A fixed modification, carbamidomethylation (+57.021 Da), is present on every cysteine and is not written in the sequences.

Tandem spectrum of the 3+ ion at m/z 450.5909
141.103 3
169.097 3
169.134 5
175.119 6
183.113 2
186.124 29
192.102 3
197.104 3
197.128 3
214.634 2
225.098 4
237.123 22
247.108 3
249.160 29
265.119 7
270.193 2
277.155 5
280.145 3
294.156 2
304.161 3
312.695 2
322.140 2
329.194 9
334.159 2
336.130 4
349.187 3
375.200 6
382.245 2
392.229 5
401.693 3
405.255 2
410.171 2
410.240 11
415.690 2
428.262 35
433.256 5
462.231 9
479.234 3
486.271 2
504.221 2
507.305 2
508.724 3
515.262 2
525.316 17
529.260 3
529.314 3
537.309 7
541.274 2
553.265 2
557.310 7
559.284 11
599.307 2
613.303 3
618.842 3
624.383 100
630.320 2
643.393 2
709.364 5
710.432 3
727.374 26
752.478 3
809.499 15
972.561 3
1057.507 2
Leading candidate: LYTYGKPVPGRV
Certainty: 99%
Calculated mass: 1348.7503 Da | Explained intensity: 60% | Taxon: Bos taurus | Measured neutral mass: 1348.751 Da | Residues whose order the peaks leave open: P7-V8, P9-V12
Fragment assignments: 624.38 [y6+], 428.26 [y4+], 249.16 [a2+], 186.12 [GK internal], 237.12 [YT-CO internal], 809.50 [y8+], 265.12 [YT internal], 537.31 [y10++], 169.13 [PV-CO internal], 277.16 [b2+], 349.19 [YGK internal], 197.13 [PV internal], 618.84 [y11++], 247.11 [YT-H2O internal], 972.56 [y9+], 752.48 [y7+], 312.70 [y6++], 214.63 [y4++], 405.26 [y8++], 322.14 [TYG internal], 507.31 [PVPGR internal], 382.25 [GKPV internal]

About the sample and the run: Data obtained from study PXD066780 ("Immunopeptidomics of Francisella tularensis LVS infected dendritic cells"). MHC-II (I-Ab) complexes were immunoprecipitated with Y-3P antibody, acid-eluted and cleaned by SCX and C18 solid-phase extraction. Bacterial pellets were lysed in SDC and digested with Lys-C/trypsin. Nano-LC C18 reversed phase with positive-mode HCD DDA on a Q Exactive. The peptides were analyzed without enzymatic digestion. The instrument in this experiment was Q Exactive.